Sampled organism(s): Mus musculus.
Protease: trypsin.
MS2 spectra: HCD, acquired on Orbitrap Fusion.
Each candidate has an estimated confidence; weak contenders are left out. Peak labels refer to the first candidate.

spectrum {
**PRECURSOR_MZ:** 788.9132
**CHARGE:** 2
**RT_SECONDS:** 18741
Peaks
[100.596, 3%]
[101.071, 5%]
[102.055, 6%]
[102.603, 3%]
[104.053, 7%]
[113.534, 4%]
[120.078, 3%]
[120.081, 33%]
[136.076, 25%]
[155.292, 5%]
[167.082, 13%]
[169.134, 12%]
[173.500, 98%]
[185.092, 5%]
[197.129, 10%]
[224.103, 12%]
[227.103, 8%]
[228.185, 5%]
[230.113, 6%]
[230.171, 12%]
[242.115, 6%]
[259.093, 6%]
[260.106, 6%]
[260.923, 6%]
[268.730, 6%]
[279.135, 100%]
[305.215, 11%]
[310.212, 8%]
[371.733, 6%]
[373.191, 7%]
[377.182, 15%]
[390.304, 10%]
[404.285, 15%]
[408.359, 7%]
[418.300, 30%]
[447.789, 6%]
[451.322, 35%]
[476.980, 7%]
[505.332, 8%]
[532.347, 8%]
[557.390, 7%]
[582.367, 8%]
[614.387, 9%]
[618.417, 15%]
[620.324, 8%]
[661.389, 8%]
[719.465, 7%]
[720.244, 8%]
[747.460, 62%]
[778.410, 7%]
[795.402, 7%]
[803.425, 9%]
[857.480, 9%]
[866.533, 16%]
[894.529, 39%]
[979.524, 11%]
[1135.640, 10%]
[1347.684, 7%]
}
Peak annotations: 279.135: y2, 418.300: b1, 505.332: b2, 618.417: b3, 747.460: b4, 894.529: b5, 1135.640: b8, 390.304: a1, 719.465: a4, 866.533: a5, 167.082: int PS-H2O, 185.092: int PS, 224.103: int PSG-H2O, 242.115: int PSG, 102.055: immonium E, 120.081: immonium F, 136.076: immonium Y, 305.215: intact tag
Candidate peptides:
  (+304.21)-LSLEFPSGYPY: 99%
Molecular formula: C70[13C]7H110N12[15N]2O21 | Calculated monoisotopic mass: 1575.8146 Da | Precursor mass error: -1.7 ppm | Intensity explained: 49% | Bond coverage: 7 of 10 | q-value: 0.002 | Protein's organism: Mus musculus | Peptide ends: one end was not made by the enzyme